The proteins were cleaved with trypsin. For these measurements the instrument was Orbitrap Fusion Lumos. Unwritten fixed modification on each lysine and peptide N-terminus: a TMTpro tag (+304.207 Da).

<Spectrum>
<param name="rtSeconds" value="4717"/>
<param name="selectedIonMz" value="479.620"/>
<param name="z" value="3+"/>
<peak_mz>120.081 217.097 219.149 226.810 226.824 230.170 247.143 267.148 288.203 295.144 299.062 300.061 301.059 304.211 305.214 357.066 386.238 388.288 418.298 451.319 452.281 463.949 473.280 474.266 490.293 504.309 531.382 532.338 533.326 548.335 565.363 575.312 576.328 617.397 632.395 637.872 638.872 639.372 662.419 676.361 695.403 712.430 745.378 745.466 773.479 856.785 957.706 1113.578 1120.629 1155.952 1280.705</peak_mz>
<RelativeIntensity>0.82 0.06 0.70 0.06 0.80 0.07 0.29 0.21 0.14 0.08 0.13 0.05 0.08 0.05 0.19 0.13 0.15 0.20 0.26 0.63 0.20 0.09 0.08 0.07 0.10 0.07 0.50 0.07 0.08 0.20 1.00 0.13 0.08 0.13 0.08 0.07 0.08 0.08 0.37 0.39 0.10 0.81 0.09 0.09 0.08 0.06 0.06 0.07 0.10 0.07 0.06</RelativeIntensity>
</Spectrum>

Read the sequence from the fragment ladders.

Neutral precursor mass: 1435.838 Da, from m/z 479.620 at charge 3+.

Here is the y series, read from the C-terminus and starting from water plus a proton (19.018):
y2 288.203: +269.185 = a gap that fits L/I + R (order open)
y ion 474.266: +186.063 = a gap that fits W, or A + D, or E + G (order open)
y ion 575.312: +101.046 = T
y ion 676.361: +101.049 = T
From the final y ion to the full peptide (MH+): 760.48 = an unresolved gap

The b ladder begins at 1.007 (a proton) and is read from the N-terminus:
b1 418.298: +417.291 = L/I with the terminal +304.21
b2 531.382: +113.084 = L/I
b3 662.419: +131.037 = M

Across the two ladders, b 662.419 to the complement of y 676.361: 99.07 = V

These singly charged ions give only part of the sequence: LLMVTT<186.063><269.185>. Read L as L or I.

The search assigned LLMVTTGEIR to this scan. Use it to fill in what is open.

186.063: GE, 186.064 by calculation
269.185: IR, 269.185 by calculation
Peptide mass: 1435.839 Da (calculated).

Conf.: firm
Peak assignments: 288.203 y2, 305.214 tag ion, 418.298 b1, 474.266 y4, 531.382 b2, 575.312 y5, 662.419 b3, 676.361 y6